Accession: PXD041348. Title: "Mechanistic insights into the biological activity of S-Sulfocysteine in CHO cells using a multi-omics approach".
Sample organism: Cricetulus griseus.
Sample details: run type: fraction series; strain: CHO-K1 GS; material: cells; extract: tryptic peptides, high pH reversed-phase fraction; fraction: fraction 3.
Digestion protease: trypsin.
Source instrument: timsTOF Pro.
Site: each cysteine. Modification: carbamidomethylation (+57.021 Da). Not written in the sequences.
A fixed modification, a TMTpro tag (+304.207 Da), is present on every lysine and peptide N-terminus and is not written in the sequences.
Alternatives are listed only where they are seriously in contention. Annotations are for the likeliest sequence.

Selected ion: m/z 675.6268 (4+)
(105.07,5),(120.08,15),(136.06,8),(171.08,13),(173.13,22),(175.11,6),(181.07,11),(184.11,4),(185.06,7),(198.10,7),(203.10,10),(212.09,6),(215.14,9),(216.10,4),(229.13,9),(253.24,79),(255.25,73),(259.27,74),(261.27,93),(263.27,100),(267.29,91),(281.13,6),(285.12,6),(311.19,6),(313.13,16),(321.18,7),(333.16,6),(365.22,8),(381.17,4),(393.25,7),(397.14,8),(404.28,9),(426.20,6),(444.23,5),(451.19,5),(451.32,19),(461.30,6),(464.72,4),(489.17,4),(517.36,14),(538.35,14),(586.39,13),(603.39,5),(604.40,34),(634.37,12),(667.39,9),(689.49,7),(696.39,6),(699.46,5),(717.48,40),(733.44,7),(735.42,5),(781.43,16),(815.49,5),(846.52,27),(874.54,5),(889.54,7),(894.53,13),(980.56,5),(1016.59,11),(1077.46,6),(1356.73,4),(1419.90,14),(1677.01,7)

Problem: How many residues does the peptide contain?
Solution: Residue count: 19.

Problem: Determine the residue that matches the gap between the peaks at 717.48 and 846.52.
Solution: Between the peaks lies a gap of 129.04, matching glutamate (E), for which the residue mass is 129.04.

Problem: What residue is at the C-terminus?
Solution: The residue is lysine (K).

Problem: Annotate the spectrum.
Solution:
404.28	b1
451.32	y1
517.36	b2
538.35	y2
586.39	b3-H2O
604.40	b3
667.39	y3
689.49	a4
699.46	b4-H2O
717.48	b4
781.43	y4
846.52	b5
894.53	y5
1016.59	b7-H2O

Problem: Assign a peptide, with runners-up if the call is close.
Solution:
1. VLSLETSINELSSQLNESK (confident)

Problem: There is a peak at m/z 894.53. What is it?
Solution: m/z 894.53 is identified as y5, representing the last 5 residues (LNESK), charge 1+.

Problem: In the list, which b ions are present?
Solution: b1, b2, b3, b4 and b5.

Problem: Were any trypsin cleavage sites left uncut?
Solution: Count: 0.